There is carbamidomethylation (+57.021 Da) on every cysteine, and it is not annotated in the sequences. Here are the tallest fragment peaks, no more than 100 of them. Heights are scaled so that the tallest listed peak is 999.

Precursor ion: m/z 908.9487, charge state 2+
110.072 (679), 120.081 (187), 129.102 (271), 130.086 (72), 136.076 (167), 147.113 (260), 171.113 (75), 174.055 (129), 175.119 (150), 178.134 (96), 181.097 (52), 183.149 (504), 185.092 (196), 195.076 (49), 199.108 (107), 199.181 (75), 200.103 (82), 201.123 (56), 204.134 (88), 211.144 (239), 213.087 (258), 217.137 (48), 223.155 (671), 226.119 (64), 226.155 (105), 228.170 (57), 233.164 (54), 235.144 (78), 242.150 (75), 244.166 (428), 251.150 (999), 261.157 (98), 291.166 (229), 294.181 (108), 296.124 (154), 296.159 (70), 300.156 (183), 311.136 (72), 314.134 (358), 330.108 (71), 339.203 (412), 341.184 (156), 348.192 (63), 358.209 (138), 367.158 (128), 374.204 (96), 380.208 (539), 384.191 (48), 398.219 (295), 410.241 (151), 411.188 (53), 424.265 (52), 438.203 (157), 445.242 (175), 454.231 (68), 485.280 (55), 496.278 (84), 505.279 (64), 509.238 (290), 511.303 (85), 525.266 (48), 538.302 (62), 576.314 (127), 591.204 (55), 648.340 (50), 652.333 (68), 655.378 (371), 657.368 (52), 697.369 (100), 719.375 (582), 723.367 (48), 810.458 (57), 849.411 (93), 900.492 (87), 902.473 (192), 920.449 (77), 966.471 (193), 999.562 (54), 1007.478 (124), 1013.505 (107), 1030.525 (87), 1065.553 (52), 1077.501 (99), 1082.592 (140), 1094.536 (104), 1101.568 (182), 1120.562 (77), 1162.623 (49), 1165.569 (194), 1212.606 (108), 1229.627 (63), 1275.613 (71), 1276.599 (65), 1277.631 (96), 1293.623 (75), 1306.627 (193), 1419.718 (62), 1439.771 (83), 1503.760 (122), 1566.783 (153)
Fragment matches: 147.11 y1 +K, 204.13 y2 +G, 291.17 y3 +S, 438.20 y4 +M(+15.99), 509.24 y5 +A, 719.38 y7 +PI, 966.47 y9 +GW(+3.99), 1094.54 y10 +Q, 1165.57 y11 +A, 1293.62 y12 +Q, 1503.76 y14 +PI, 213.09 b2 +DP, 314.13 b3 +T, 411.19 b4 +P, 652.33 b6 +IQ, 723.37 b7 +A, 129.10 y1-H2O, 130.09 y1-NH3, 374.20 y4-CH4SO, 445.24 y5-CH4SO, 655.38 y7-CH4SO, 902.47 y9-CH4SO, 1030.53 y10-CH4SO, 1077.50 y10-NH3, 1101.57 y11-CH4SO, 1229.63 y12-CH4SO, 1275.61 y12-H2O, 1276.60 y12-NH3, 1439.77 y14-CH4SO, 195.08 b2-H2O, 296.12 b3-H2O, 185.09 a2, 296.16 int. PTP, 339.20 int. PIQ, 410.24 int. PIQA, 538.30 int. PIQAQ
Rank 1: DPTPIQAQGW(+3.99)PIAM(+15.99)SGK - very likely
Mods: oxidation to kynurenine on W10 and oxidation on M14
Error: +0.2 ppm
Backbone bonds with an ion: 13 of 16
Observed mass: 1815.883 Da

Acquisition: Species in the dataset: Spodoptera frugiperda and Trichoplusia ni. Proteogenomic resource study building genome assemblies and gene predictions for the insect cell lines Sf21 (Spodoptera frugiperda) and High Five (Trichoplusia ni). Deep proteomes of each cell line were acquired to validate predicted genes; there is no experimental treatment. The proteins had been digested by trypsin. Fragments with a clear isotope pattern were recalculated as singly charged ions.